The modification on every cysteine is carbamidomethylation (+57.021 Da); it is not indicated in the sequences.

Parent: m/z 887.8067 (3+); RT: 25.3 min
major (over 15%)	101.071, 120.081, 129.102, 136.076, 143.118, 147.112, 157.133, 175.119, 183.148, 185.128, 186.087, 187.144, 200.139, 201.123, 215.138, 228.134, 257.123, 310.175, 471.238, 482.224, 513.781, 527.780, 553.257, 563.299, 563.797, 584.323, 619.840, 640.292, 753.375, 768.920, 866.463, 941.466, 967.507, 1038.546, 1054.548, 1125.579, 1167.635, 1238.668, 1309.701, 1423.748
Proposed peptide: LAEQLRDDLLAANLSATLISAGDYK, firm, 99%
Mods: none
Chemical formula: C116H193N31O40
Error: -1.4 ppm
Share of listed intensity explained: 87%
Backbone bonds with an ion: 17 of 24
Order not fixed by the main ion series: L1-A2, E3-D8, G22-D23
Ion assignments: y11 (1125.579), y6 (640.292), b9 (1054.548), y7 (753.375), immonium Y (136.076), b10 (1167.635), y2 (310.175), b11 (1238.668), b8 (941.466), y9 (967.507), y1-18 (129.102), y10 (1038.546), b9(2+) (527.780), y5 (553.257), b10(2+) (584.323), b11(2+) (619.840), b14(2+) (768.920), b2 (185.128), b12 (1309.701), y1 (147.112), int. AN (186.087), y8 (866.463), int. TL (215.138), b13 (1423.748), int. NL-28 (200.139), int. AAN (257.123), y4 (482.224), int. NL (228.134), int. TL-28 (187.144), int. LS (201.123), a2 (157.133), immonium Q (101.071), b8(2+) (471.238)

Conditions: enzyme=trypsin. Acquired on Q Exactive HF with HCD.